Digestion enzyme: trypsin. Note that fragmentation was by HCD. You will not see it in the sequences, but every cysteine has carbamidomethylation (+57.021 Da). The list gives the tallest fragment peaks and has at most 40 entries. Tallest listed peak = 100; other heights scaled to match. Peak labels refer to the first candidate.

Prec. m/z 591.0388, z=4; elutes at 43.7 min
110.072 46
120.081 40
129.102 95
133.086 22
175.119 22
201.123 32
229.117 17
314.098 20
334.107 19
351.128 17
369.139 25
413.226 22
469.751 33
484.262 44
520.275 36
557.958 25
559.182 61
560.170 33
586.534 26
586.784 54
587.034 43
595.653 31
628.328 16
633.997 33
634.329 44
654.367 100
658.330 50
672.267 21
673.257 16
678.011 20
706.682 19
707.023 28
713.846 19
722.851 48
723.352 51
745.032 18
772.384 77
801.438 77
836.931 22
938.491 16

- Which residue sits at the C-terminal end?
  That is arginine (R).

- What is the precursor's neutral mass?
  Taking the proton mass 1.00728 off the m/z and then multiplying by 4 gives 2360.126 Da.

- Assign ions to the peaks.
  175.12 y1 +R | 413.23 y3 +HT | 484.26 y4 +A | 654.37 y6 +GI | 801.44 y7 +F | 938.49 y8 +H | 469.75 y8 2+ | 520.28 y9 2+ +T | 658.33 y11 2+ +FE | 722.85 y12 2+ +E | 772.38 y13 2+ +V | 557.96 y14 3+ +K | 595.65 y15 3+ +L | 634.00 y16 3+ +D | 706.68 y18 3+ +SM | 745.03 y19 3+ +D | 713.85 y12-H2O 2+ | 314.10 b3-NH3 | 559.18 b5-H2O | 560.17 b5-NH3 | 672.27 b6-H2O | 586.53 precursor-H2O 4+ | 586.78 precursor-NH3 4+ | 201.12 DL-CO internal | 229.12 DL internal | 334.11 DSM internal | 110.07 immonium H | 120.08 immonium F | 587.03 precursor-NH3 4+ iso1 | 634.33 y16 3+ iso1 | 707.02 y18 3+ iso1 | 723.35 y12 2+ iso1

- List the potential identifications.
  1) QDSMDLKVEFETHFGIAHTR (confident, 99%)

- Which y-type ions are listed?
  y1, y3, y4, y6, y7, y8, y9, y11, y12, y13, y14, y15, y16, y18 and y19.